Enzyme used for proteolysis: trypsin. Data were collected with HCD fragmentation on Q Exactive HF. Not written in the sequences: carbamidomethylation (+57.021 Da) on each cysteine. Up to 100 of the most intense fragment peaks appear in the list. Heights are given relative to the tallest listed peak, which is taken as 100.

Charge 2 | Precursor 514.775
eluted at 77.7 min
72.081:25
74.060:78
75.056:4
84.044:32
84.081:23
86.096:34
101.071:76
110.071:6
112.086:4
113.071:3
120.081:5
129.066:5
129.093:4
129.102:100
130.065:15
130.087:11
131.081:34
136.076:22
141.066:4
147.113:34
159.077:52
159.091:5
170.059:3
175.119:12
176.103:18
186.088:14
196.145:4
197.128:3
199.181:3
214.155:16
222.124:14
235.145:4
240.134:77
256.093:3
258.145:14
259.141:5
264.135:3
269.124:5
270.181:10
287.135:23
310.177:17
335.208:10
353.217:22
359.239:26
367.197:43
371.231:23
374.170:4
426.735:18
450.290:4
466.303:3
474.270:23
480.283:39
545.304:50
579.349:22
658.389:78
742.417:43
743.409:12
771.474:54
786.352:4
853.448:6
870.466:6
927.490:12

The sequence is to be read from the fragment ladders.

The uncharged mass of the precursor at m/z 514.775 (2+) is 1027.535 Da.

In the y series, reading runs from the C-terminus and begins at water plus a proton (19.018):
y1 147.113: +128.095 = K
y2 310.177: +163.064 = Y
y3 367.197: +57.020 = G
y4 480.283: +113.086 = L/I
y5 579.349: +99.066 = V
y6 742.417: +163.068 = Y
y7 870.466: +128.049 = Q
y8 927.490: +57.024 = G
Gap from the last y ion to MH+: 101.05 = T

Starting from a proton (1.007), the b series reads from the N-terminus:
b2 159.077: +158.070 = tentatively A + S, or G + T, order unknown
b3 287.135: +128.058 = Q

It matches TGQYVLGYK, which is 1027.534 Da by calculation. These steps cannot tell L from I.

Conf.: 99%
Assignments: y1 147.113 | y2 310.177 | y3 367.197 | y4 480.283 | y5 579.349 | y6 742.417 | y7 870.466 | y8 927.490 | b2 159.077 | b3 287.135 | y1-H2O 129.102 | y1-NH3 130.087 | y7-NH3 853.448 | b2-H2O 141.066 | b3-H2O 269.124 | a1 74.060 | a2 131.081 | a3 259.141 | int VLG 270.181 | immonium V 72.081 | immonium Q-NH3 84.044 | immonium K-NH3 84.081 | immonium L/I 86.096 | immonium Q 101.071 | immonium Y 136.076
Probable second peptide in the scan: EKILADALR/2 at m/z 514.81, with y1 175.119 | b2 258.145 | y3 359.239 | b3 371.231 | y4 474.270 | y5 545.304 | y6 658.389 | y7 771.474